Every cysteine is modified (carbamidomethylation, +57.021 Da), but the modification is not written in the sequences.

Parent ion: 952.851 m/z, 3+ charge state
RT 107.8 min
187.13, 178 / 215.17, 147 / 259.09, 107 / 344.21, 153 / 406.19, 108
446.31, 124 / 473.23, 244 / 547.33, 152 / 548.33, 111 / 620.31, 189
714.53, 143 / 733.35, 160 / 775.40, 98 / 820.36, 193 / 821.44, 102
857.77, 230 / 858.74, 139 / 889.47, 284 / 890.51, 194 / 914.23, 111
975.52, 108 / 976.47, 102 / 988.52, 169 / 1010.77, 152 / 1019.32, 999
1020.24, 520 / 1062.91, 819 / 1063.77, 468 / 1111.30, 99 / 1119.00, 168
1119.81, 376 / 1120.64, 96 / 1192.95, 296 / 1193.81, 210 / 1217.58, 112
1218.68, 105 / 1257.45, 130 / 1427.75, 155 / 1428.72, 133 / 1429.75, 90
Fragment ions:
a2: 187.13
b2: 215.17
b3: 344.21
y4: 446.31
b4: 473.23
y5: 547.33
b5: 620.31
y13++: 714.53
b6: 733.35
y7: 775.40
b7: 820.36
b7 isotope: 821.44
y16++: 857.77
y8: 889.47
y8 isotope: 890.51
y17++: 914.23
b18-H2O++: 975.52
y9: 988.52
y19++: 1019.32
y20++: 1062.91
y21++: 1119.00
y22++: 1192.95
y11: 1217.58
y11 isotope: 1218.68
y23++: 1257.45
y13: 1427.75
y13 isotope: 1428.72
Potential peptides:
- DVEEFLSPLLGKTPITQVNEVTGTLR (prob. 99%)
Chemical formula: C127H210N32O42
Theoretical neutral mass: 2855.5280 Da
Share of listed intensity explained: 70%
Cleavages seen: 15 of 25
Source protein: Large ribosomal subunit protein mL49 (Mrpl49, Q9CQ40)
Position in protein: 123-148
Species: Mus musculus
Neutral mass: 2855.531 Da

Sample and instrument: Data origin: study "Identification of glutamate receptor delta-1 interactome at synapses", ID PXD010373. Sample organism: Mus musculus. The sample: strain: Swiss; material: brain synaptic membrane fraction; time: postnatal day 15; extract: immunoprecipitation, on-bead tryptic digest. The protease used was trypsin. The instrument was Orbitrap Fusion Lumos, and the fragmentation method was HCD. Fragment tolerance: 0.5 m/z.